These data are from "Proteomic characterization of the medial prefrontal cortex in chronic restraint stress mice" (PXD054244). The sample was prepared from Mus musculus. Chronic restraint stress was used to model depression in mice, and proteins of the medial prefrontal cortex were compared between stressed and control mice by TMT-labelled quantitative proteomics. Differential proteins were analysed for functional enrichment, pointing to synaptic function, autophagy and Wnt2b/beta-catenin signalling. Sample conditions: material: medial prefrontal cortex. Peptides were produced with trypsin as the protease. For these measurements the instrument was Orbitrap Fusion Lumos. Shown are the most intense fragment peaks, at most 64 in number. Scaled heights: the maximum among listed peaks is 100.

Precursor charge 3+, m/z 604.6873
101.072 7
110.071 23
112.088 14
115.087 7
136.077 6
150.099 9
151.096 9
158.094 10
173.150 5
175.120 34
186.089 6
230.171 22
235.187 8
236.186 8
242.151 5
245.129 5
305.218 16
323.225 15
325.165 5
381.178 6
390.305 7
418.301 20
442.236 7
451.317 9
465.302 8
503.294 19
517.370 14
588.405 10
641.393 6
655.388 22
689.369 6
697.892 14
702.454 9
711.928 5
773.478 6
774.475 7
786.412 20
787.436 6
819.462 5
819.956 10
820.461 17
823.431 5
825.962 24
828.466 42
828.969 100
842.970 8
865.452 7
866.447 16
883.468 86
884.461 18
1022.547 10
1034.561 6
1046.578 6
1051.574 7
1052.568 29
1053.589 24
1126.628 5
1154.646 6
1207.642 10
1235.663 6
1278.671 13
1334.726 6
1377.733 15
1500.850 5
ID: (tmtpro)-IVANARPPGELQSR
Conf.: 99%
PTMs: a TMTpro tag on the N-terminus | Molecular formula: C72[13C]7H135N23[15N]2O23 | Calculated monoisotopic mass: 1811.0338 Da | Backbone bonds with an ion: 11 of 13 | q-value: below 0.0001 | Taxon: Mus musculus
Assigned peaks: 883.468 -> y8; 175.120 -> y1; 655.388 -> b10^2; 418.301 -> b1; 786.412 -> y7; 503.294 -> y4; 820.461 -> b13^2 2nd isotope; 305.218 -> tag ion; 866.447 -> y8-NH3; 1377.733 -> y13-NH3; 112.088 -> imm R-NH3; 517.370 -> b2; 697.892 -> y13^2; 1278.671 -> y12-NH3; 1207.642 -> y11-NH3; 819.956 -> b13^2 isotope; 588.405 -> b3; 158.094 -> y1-NH3; 1022.547 -> y9-NH3; 702.454 -> b4; 465.302 -> b6^2; 390.305 -> a1; 865.452 -> y8-H2O; 101.072 -> imm Q; 442.236 -> y8^2; 773.478 -> b5; 186.089 -> internal AN; 689.369 -> y6; 381.178 -> internal PPGE; 711.928 -> b11^2; 242.151 -> internal LQ; 819.462 -> b13^2; 245.129 -> y2-NH3